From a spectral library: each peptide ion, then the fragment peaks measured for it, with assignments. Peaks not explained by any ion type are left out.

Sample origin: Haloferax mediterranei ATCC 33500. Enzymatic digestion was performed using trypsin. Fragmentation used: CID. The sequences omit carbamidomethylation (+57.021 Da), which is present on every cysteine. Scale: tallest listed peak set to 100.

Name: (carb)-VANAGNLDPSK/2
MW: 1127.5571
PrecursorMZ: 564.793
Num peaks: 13
72.081 26 imm(V)
86.095 21 imm(L/I)
115.085 37 a1
143.081 100 b1
147.113 31 y1
328.157 36 b3
331.198 59 y3
382.169 12 b4-17
449.225 16 y9-18(2+)
458.237 14 y9(2+)
730.371 20 y7
915.450 15 y9
986.484 52 y10
Certainty: probable

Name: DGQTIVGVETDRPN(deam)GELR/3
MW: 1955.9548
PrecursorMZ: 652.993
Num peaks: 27
70.064 4 imm(P)
72.082 7 imm(V)
101.070 26 imm(Q)
145.059 7 a2
173.056 12 b2
175.119 11 y1
215.137 9 int. TI
273.119 6 a3
283.102 5 b3-18
288.204 7 y2
301.114 10 b3
384.149 17 b4-18
402.160 18 b4
421.725 6 y7(2+)
474.260 9 y4
487.250 6 a5
497.232 16 b5-18
515.242 5 b5
594.288 5 y10(2+)
594.794 6 y10(2+) isotope
596.312 10 b6-18
646.986 12 precursor-18(3+)
672.329 50 y12(2+)
713.354 4 y13-17(2+)
721.868 100 y13(2+)
778.397 11 y14(2+)
828.923 21 y15(2+)
Certainty: probable